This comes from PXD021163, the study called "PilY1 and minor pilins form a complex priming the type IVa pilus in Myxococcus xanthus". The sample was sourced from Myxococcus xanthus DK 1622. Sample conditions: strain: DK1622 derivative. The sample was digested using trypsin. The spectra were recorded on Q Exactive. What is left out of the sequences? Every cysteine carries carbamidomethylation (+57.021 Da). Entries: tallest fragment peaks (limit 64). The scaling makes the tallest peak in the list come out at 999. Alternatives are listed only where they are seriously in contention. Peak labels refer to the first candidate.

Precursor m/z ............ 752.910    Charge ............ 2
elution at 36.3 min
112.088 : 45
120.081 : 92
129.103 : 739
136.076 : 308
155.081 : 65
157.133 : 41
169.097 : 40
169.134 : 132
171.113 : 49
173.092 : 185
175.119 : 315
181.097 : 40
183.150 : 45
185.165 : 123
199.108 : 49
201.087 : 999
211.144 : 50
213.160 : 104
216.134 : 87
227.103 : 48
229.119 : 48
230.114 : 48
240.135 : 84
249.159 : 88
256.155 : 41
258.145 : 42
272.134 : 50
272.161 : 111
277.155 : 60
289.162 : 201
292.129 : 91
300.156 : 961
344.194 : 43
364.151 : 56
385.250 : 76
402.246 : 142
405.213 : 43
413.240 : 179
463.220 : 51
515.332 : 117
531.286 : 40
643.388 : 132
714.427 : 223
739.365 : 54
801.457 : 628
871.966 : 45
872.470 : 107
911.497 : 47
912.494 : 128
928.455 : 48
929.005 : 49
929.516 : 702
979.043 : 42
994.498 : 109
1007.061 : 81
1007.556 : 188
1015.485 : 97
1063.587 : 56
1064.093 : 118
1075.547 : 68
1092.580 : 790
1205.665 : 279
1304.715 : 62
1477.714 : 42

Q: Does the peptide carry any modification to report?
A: No reportable modification.

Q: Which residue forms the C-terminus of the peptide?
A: Arginine, symbol R.

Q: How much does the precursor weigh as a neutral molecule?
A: M = (m/z − 1.00728) × 2 = 1503.805 Da.

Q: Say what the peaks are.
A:
- 175.12: y1+ +R
- 289.16: y2+ +N
- 402.25: y3+ +I
- 515.33: y4+ +L
- 643.39: y5+ +Q
- 714.43: y6+ +A
- 801.46: y7+ +S
- 929.52: y8+ +Q
- 1092.58: y9+ +Y
- 1205.67: y10+ +L
- 201.09: b2+ +AE
- 300.16: b3+ +V
- 413.24: b4+ +L
- 272.13: y2-NH3+
- 912.49: y8-NH3+
- 1075.55: y9-NH3+
- 173.09: a2+
- 272.16: a3+
- 185.17: internal VL-CO
- 213.16: internal VL
- 229.12: internal EV
- 249.16: internal LY-CO
- 277.16: internal LY
- 292.13: internal YQ
- 405.21: internal LYQ
- 112.09: imm(R-NH3)
- 136.08: imm(Y)

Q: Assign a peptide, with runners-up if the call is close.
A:
#1 AEVLYQSAQLINR, probability 0.99

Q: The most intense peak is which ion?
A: m/z 201.087 = b2+; the first 2 residues (AE), charge 1+.

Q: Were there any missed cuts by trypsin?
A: None present.

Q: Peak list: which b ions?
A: b2, b3 and b4.

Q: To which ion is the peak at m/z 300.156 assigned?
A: m/z 300.156 is labelled b3+, which refers to the first 3 residues (AEV), charge 1+.